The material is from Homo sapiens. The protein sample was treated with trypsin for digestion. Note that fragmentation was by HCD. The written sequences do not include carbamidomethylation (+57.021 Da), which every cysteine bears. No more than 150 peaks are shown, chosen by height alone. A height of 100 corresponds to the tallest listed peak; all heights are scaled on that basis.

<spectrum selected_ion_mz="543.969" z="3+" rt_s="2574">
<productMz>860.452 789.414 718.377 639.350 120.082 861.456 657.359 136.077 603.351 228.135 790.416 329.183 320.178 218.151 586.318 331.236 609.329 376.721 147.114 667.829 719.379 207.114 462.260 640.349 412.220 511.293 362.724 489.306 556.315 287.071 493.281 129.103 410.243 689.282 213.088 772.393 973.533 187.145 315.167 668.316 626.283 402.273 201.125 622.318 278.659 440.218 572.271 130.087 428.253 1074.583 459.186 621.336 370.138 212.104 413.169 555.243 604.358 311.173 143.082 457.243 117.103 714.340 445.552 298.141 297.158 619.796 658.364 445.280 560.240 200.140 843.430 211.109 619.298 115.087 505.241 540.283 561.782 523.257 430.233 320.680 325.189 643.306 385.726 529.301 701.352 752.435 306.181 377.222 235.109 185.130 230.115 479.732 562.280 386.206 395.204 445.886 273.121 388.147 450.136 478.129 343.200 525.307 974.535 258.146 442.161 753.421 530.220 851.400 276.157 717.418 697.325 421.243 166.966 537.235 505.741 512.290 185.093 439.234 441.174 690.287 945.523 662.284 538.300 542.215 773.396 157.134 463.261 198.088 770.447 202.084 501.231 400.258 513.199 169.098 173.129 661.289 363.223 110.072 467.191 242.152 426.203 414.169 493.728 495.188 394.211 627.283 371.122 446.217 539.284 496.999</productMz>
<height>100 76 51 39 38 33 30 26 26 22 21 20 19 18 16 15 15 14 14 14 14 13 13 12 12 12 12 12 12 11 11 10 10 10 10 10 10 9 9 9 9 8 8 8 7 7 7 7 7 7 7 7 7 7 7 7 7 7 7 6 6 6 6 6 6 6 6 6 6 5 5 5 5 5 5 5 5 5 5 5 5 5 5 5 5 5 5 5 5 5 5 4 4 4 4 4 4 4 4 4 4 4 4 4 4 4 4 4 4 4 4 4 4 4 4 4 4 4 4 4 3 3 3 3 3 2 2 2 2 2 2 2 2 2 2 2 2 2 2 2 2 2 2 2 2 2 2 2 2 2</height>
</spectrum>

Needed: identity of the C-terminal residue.
K = lysine.

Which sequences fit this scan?
VQSLQTLAAN[Deamidated]NSALAK, 0.95

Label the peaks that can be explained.
* 860.45 = y9
* 789.41 = y8
* 718.38 = y7
* 639.35 = b6-H2O
* 861.46 = y9 isotope
* 657.36 = b6
* 603.35 = y6
* 228.14 = b2
* 790.42 = y8 isotope
* 329.18 = int. QSL
* 218.15 = y2
* 586.32 = y6-NH3
* 331.24 = y3
* 147.11 = y1
* 719.38 = y7 isotope
* 640.35 = b6-H2O isotope
* 489.31 = y5
* 556.32 = b5
* 129.10 = y1-H2O
* 410.24 = b4-H2O
* 772.39 = y8-NH3
* 973.53 = y10
* 315.17 = b3
* 402.27 = y4
* 201.13 = y2-NH3
* 130.09 = y1-NH3
* 428.25 = b4
* 1074.58 = y11
* 212.10 = int. QT-H2O
* 604.36 = y6 isotope
* 311.17 = int. QSL-H2O
* 143.08 = int. AA
* 457.24 = int. QSLQ
* 298.14 = b3-NH3
* 297.16 = b3-H2O
* 658.36 = b6 isotope
* 200.14 = a2
* 843.43 = y9-NH3
* 211.11 = b2-NH3
* 115.09 = int. AA-CO
* 430.23 = int. SLQT
* 325.19 = int. LQT-H2O
* 701.35 = y7-NH3
* 752.44 = b7-H2O
* 185.13 = int. LA
* 230.12 = int. QT
* 386.21 = y8-H2O 2+
* 273.12 = int. NSA
* 388.15 = int. AN[Deamidated]NS
* 343.20 = int. LQT
* 974.54 = y10 isotope
* 753.42 = b7-NH3
* 773.40 = y8-NH3 isotope
* 157.13 = int. LA-CO
* 770.45 = b7
* 202.08 = int. NS
* 400.26 = a4
* 242.15 = int. LQ
* 539.28 = b5-NH3

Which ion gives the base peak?
m/z 860.452: y9, the last 9 residues (AANNSALAK), charge 1+.

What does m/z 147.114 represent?
Peak m/z 147.114 -> y1: the last residue (K), charge 1+.